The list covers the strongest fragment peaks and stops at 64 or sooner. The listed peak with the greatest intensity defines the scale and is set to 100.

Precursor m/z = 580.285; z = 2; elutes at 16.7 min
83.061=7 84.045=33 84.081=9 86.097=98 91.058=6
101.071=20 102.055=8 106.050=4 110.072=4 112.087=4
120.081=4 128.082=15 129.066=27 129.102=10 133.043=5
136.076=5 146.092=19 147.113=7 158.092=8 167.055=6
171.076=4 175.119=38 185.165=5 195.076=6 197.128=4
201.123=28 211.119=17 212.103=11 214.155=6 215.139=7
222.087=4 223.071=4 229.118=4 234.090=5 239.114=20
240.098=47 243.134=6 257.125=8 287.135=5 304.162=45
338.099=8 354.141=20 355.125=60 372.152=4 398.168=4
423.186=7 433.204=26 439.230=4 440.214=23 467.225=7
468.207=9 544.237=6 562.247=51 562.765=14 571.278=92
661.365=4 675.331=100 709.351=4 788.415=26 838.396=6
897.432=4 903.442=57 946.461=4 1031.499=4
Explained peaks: y1 +R = 175.119; y2 +E = 304.162; y3 +E = 433.204; y4 +E = 562.247; y5 +L = 675.331; y6 +I = 788.415; y7 +D = 903.442; y8 +Q = 1031.499; b2 +QQ = 257.125; b3 +D = 372.152; y1-NH3 = 158.092; y2-NH3 = 287.135; y4-H2O = 544.237; b2-H2O = 239.114; b2-NH3 = 240.098; b3-H2O = 354.141; b3-NH3 = 355.125; b4-H2O = 467.225; b4-NH3 = 468.207; b6-H2O = 709.351; b7-H2O = 838.396; a1 = 101.071; prec-H2O 2+ = 571.278; int(DI-CO) = 201.123; int(LE-CO) = 215.139; int(DI) = 229.118; int(LE) = 243.134; E-H2O immonium = 84.045; L/I immonium = 86.097; E immonium = 102.055; R-NH3 immonium = 112.087
Candidate: QQDILEEER
Certainty: high
Chemical formula: C47H78N14O20
Share of listed intensity explained: 76%
Backbone bonds with an ion: 8 of 8
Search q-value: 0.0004
From protein: Adenylosuccinate synthetase (purA, L7VQU9)
Measured neutral mass: 1158.555 Da

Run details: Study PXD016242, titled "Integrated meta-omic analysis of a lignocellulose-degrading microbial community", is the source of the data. The peptides result from digestion with trypsin. The peptide ions were fragmented by HCD; the mass spectrometer was Q Exactive.